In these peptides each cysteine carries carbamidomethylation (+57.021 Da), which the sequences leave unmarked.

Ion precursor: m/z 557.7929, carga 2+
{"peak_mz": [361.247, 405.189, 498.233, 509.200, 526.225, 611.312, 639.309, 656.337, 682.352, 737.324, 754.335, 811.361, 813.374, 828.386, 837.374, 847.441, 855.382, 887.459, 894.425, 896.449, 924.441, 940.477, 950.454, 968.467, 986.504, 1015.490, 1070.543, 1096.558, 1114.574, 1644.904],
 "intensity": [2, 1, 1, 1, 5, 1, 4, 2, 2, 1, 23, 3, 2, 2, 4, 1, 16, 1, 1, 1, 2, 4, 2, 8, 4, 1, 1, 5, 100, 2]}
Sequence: [-17.0265]-QREEIDTLK (0.99)
Chemical formula: C47H79N13O18; Intensity explained: 84%; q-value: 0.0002; From protein: Protein phosphatase 1 regulatory subunit 21 (Ppp1r21, Q3TDD9); Protein positions: 759-767; Observed mass: 1113.571 Da
Marked peaks: 361.247 y3, 498.233 a4, 509.200 b4-NH3, 526.225 b4, 611.312 a5, 639.309 b5, 754.335 b6, 837.374 b7-H2O, 847.441 y7, 855.382 b7, 940.477 a8, 950.454 b8-H2O, 968.467 b8, 1114.574 precursor

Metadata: Species: Mus musculus. Sample conditions: extract: BONCAT-labelled protein enrichment (DBCO beads). Enzyme: trypsin. Measurements were performed with timsTOF Pro as the instrument.